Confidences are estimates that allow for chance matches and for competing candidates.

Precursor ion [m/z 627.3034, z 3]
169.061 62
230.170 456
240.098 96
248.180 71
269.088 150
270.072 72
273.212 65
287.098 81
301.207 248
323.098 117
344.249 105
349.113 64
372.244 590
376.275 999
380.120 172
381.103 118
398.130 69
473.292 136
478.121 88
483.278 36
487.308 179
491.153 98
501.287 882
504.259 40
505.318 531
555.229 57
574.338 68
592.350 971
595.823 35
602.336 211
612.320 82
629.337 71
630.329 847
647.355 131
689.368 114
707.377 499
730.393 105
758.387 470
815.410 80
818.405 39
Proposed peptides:
- [+229.1629]-AAEEQGDDQDSEK[+229.1629] [almost certain]
Modified residues: a TMT 6/10/11-plex tag on the N-terminus and a TMT 6/10/11-plex tag on K13
Precursor error: +1.9 ppm
Bond coverage: 10 of 12
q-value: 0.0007
From protein: Heterogeneous nuclear ribonucleoprotein U-like protein 2 (HNRNPUL2, Q1KMD3)
Protein positions: 175-187
Protein's organism: Homo sapiens
Stretches of unproven order: D7-Q9
Ion assignments:
376.275: y1
505.318: y2
592.350: y3
707.377: y4
301.207: b1
372.244: b2
501.287: b3
630.329: b4
758.387: b5
815.410: b6
487.308: y2-18
574.338: y3-18
689.368: y4-18
818.405: y5-17
483.278: b3-18
612.320: b4-18
273.212: a1
344.249: a2
473.292: a3
602.336: a4
730.393: a5
230.170: cleaved tag

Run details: The sample under study is from Homo sapiens. Sample details: material: lung tissue; clinical group: never-smoker lung adenocarcinoma without EGFR or ALK alteration; extract: tryptic peptides, high-pH reversed-phase fraction, global proteome; fraction: 12. Digestion: trypsin. Instrument: Q Exactive; fragmentation: HCD.